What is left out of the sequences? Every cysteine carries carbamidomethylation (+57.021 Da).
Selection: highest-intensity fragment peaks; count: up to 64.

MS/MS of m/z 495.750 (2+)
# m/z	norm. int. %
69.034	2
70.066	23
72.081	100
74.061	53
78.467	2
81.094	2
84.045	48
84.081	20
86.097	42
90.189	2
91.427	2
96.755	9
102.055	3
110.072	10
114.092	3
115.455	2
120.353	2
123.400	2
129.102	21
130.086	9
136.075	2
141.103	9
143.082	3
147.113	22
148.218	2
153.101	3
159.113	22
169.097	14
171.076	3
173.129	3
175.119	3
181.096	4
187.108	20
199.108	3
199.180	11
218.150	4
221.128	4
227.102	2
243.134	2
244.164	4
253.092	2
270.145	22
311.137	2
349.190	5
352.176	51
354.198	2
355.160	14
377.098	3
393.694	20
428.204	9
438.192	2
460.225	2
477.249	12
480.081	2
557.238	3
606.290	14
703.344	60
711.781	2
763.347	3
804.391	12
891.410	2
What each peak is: {"147.11": "y(1) +K", "218.15": "y(2) +A", "349.19": "y(3) +M", "477.25": "y(4) +Q", "606.29": "y(5) +E", "703.34": "y(6) +P", "352.18": "y(6)²⁺", "804.39": "y(7) +T", "187.11": "b(2) +VS", "129.10": "y(1)-H2O", "130.09": "y(1)-NH3", "460.23": "y(4)-NH3", "393.69": "y(7)-H2O²⁺", "169.10": "b(2)-H2O", "270.15": "b(3)-H2O", "159.11": "a(2)", "181.10": "internal TP-H2O", "199.11": "internal TP", "227.10": "internal PE", "355.16": "internal PEQ", "557.24": "internal PEQMA", "70.07": "imm P", "72.08": "imm V", "74.06": "imm T", "84.05": "imm E-H2O", "84.08": "imm K-NH3", "102.06": "imm E"}
Top hit: VSTPEQMAK (almost certain)
Matched intensity: 79%; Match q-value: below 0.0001; Protein match: acetyl-CoA C-acyltransferase (TRIADDRAFT_50073, B3RSZ4); Position in protein: 234-242; Order taken from the database: V1-S2

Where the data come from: The origin of the sample is Trichoplax sp. H2. The sample: material: whole animals. The sample was digested using trypsin. Spectra from Q Exactive, fragmentation method HCD.